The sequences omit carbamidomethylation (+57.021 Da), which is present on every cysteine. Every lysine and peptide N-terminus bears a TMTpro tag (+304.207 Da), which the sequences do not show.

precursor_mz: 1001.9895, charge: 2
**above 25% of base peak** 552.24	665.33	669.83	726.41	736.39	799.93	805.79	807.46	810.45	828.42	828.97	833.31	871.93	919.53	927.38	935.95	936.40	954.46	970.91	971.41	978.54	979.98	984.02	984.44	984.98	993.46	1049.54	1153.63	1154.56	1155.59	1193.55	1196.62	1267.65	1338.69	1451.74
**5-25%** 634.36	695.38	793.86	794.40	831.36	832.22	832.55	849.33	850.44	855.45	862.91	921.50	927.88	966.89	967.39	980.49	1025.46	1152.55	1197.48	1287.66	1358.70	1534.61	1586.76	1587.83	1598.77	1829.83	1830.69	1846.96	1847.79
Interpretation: GFDADPAAFAALM(ox)GSEL - almost certain
Modified residues: oxidation on M13
Elemental formula: C83[13C]7H136N18[15N]2O29S
Precursor mass error: -1.7 ppm
Cleavages seen: 9 of 16
Source protein: TerD domain-containing protein (KY5_5934c, A0A291QH69)
Organism: Streptomyces formicae
Observed mass: 2001.964 Da
Stretches of unproven order: G1-A4, P6-A7, G14-L17
Fragment annotation: 1267.65 b10, 1196.62 b9, 1338.69 b11, 1451.74 b12, 993.46 prec-H2O²⁺, 1049.54 b8, 810.45 b5, 807.46 y8, 954.46 y9, 1193.55 y12, 665.33 y6, 736.39 y7, 978.54 b7, 552.24 y5, 1598.77 b13, 1025.46 y10, 695.38 b4, 1197.48 b9 13C

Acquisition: Biological source: Streptomyces formicae. Digestion: trypsin. Spectra were recorded on Orbitrap Eclipse using CID fragmentation. Expect fragment mass errors of up to 0.5 m/z.